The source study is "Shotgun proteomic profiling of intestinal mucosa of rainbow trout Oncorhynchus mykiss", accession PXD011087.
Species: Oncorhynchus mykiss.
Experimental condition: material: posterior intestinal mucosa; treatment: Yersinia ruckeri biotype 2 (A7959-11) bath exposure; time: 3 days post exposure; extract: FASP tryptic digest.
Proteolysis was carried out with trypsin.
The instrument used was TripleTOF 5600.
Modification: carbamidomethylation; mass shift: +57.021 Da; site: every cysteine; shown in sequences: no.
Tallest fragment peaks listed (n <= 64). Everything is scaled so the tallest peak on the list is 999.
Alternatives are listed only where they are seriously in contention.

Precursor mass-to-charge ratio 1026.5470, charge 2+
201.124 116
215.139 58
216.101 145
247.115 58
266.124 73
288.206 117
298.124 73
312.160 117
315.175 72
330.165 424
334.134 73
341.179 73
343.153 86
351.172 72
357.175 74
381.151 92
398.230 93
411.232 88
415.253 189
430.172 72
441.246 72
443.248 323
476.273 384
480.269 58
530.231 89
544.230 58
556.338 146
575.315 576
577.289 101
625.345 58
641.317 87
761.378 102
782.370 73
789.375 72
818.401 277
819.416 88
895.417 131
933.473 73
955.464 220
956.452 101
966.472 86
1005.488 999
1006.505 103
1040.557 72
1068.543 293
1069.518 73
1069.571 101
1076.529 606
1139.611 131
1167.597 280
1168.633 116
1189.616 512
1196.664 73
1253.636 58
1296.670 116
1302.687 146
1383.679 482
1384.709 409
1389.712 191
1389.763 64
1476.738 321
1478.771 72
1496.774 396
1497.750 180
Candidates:
#1 LTDIIISEVLHGADGTEIR (secure, 99%)
Chemical formula: C89H150N24O31; Theoretical neutral mass: 2051.0899 Da; Mass error: -5.1 ppm; Cleavages seen: 13 of 18; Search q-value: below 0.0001; From protein: N-acetyltaurine hydrolase (GSONMT00044099001, A0A060Y8N1); Taxon: Oncorhynchus mykiss; Neutral mass: 2051.079 Da; Residues whose order the peaks leave open: L1-T2, A13-D14, G15-E17, I18-R19
Ion assignments: 575.315: y5+, 1383.679: y13+, 330.165: b3+, 1496.774: y14+, 443.248: b4+, 1068.543: y10+, 1167.597: y11+, 818.401: y8+, 955.464: y9+, 415.253: a4+, 556.338: b5+, 288.206: y2+, 312.160: b3-H2O+, 1296.670: y12+, 761.378: y7+, 381.151: internal HGAD, 266.124: internal HGA, 1478.771: y14-H2O+, 215.139: b2+